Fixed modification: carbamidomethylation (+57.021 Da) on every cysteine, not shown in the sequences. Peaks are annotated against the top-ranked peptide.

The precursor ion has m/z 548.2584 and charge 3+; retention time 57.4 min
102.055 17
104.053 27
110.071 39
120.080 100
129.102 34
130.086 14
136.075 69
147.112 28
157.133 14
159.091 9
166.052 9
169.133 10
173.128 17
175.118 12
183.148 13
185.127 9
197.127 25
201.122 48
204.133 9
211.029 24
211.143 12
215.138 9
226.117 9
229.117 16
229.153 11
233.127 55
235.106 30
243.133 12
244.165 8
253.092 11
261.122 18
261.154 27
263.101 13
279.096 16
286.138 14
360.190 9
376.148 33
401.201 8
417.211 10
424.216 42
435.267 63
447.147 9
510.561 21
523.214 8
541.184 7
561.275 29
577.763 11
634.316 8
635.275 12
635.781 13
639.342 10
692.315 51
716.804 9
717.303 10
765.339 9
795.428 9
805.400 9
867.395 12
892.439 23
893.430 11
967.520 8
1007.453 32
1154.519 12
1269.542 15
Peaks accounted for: 147.112 y1 +K, 204.133 y2 +G, 261.154 y3 +G, 424.216 y4 +Y, 561.275 y5 +H, 692.315 y6 +M, 805.400 y7 +I, 892.439 y8 +S, 1007.453 y9 +D, 1154.519 y10 +F, 577.763 y10(2+), 1269.542 y11 +D, 635.275 y11(2+), 716.804 y12(2+) +Y, 765.339 y13(2+) +P, 510.561 y13(3+), 211.143 b2 +IP, 129.102 y1-H2O, 130.086 y1-NH3, 183.148 a2, 173.128 SI-CO internal, 201.122 SI internal, 233.127 PY-CO internal, 235.106 DF-CO internal, 261.122 PY internal, 263.101 DF internal, 279.096 YD internal, 376.148 PYD internal, 523.214 PYDF internal, 104.053 immonium M, 110.071 immonium H, 120.080 immonium F, 136.075 immonium Y, 635.781 y11(2+) 13C, 717.303 y12(2+) 13C
Ranking: {"IPYDFDSIMHYGGK": 0.99}
Modified residues: none | Calculated mass: 1641.7497 Da | Intensity explained: 70% | Bonds covered: 13 of 13 | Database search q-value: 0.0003 | Neutral mass: 1641.753 Da

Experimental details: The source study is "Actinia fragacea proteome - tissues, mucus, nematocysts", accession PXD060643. Species of origin: Actinia fragacea. Sample conditions: extract: SDT buffer protein extract, trypsin digest. The protease here was trypsin. Mass spectrometer: Q Exactive HF.